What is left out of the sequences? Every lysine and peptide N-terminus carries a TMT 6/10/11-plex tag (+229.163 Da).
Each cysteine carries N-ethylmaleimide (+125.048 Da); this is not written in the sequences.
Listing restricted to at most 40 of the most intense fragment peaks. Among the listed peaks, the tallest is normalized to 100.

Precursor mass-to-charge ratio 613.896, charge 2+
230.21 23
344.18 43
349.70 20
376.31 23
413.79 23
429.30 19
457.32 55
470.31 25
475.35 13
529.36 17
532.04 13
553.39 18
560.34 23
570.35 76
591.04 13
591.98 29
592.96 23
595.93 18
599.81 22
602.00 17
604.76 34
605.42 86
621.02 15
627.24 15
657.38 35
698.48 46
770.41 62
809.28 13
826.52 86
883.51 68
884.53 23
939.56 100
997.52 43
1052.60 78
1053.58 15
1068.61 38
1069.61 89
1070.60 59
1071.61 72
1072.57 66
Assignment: NLLQQLIR
Match probability: 99%
Could also be: none
Modifications: only the fixed ones
Theoretical neutral mass: 1225.7709 Da
Share of listed intensity explained: 50%
Cleavages seen: 7 of 7
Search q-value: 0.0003
From protein: Sorting nexin-13 (Snx13, Q6PHS6)
Species: Mus musculus
Observed mass: 1225.777 Da
Stretches of unproven order: none
Peak identities: y4 = 529.36, y5 = 657.38, y6 = 770.41, y7 = 883.51, b1 = 344.18, b2 = 457.32, b3 = 570.35, b4 = 698.48, b5 = 826.52, b6 = 939.56, b7 = 1052.60, b3-17 = 553.39, a2 = 429.30, parent-18^2+ = 604.76, y7 M+1 = 884.53, b7 M+1 = 1053.58

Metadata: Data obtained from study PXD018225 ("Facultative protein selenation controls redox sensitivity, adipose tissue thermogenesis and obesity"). Species of origin: Mus musculus. The proteins had been digested by trypsin. Instrument used: LTQ Orbitrap Velos. Fragmentation used: CID. Fragment m/z values are accurate only to about 0.5.